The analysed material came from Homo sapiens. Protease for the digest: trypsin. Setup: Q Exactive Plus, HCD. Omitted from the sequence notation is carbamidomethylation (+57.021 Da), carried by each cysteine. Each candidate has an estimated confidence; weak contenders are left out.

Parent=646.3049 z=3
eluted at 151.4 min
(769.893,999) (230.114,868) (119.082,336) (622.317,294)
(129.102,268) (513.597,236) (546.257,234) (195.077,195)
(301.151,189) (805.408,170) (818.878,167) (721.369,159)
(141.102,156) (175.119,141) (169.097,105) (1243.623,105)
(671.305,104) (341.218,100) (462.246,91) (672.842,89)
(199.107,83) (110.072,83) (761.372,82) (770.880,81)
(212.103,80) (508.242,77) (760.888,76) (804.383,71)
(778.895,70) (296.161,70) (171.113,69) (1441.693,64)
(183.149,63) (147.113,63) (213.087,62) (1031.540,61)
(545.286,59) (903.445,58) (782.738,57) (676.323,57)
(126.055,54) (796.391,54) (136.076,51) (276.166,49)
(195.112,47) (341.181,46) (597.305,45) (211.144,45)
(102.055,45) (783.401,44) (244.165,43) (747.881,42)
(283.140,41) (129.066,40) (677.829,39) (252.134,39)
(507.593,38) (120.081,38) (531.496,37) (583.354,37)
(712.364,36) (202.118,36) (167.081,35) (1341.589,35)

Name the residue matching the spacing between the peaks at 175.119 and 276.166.
With a residue mass of 101.048, threonine (T) matches the gap of 101.047.

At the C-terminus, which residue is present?
That is arginine (R).

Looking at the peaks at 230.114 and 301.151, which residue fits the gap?
Peak-to-peak difference 71.037; matches alanine (A), residue mass 71.037.

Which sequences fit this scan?
TQAPPTPDKVQMT(+79.97)WTR
Chance of being right: 0.99

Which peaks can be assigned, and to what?
y13-H3PO4++ 769.893; b2+ 230.114; y10-H3PO4++ 622.317; y13+++ 546.257; b3+ 301.151; y14-H3PO4++ 805.408; y13++ 818.878; y12-H3PO4++ 721.369; AP-CO internal 141.102; y1+ 175.119; AP internal 169.097; y10-H3PO4+ 1243.623; y10++ 671.305; y3+ 462.246; y11-H3PO4++ 672.842; PT internal 199.107; b2-H2O+ 212.103; PPTPD internal 508.242; y6-H3PO4+ 804.383; PPT internal 296.161; PT-CO internal 171.113; b2-NH3+ 213.087; y8-H3PO4+ 1031.540; y4-H3PO4+ 545.286; y7-H3PO4+ 903.445; b7-NH3+ 676.323; y2+ 276.166; PP internal 195.112; PDK internal 341.181; b3-H2O+ 283.140; a2+ 202.118